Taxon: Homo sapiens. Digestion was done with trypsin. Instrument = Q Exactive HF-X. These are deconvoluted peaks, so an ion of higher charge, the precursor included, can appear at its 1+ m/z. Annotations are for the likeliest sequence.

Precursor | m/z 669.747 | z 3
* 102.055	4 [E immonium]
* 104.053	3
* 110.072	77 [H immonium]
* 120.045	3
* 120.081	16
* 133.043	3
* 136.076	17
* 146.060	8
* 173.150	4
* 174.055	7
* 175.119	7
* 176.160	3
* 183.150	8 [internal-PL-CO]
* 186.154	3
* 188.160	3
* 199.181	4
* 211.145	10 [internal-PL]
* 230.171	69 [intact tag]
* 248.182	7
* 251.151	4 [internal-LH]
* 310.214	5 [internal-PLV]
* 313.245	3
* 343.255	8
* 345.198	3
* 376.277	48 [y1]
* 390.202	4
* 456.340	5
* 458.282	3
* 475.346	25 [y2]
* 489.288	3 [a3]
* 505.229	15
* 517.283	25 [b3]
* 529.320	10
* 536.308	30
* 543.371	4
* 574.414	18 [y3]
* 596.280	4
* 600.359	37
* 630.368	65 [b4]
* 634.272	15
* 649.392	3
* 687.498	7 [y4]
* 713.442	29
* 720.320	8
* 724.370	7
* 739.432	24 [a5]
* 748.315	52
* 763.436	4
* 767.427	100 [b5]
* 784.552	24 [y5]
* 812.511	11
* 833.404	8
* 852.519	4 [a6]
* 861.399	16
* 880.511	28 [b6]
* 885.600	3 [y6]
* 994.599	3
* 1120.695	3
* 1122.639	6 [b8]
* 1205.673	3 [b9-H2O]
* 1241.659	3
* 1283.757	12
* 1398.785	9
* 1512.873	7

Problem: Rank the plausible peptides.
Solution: [+229.1629]-ASELHLLETPLVVK[+229.1629] (confident, 99%)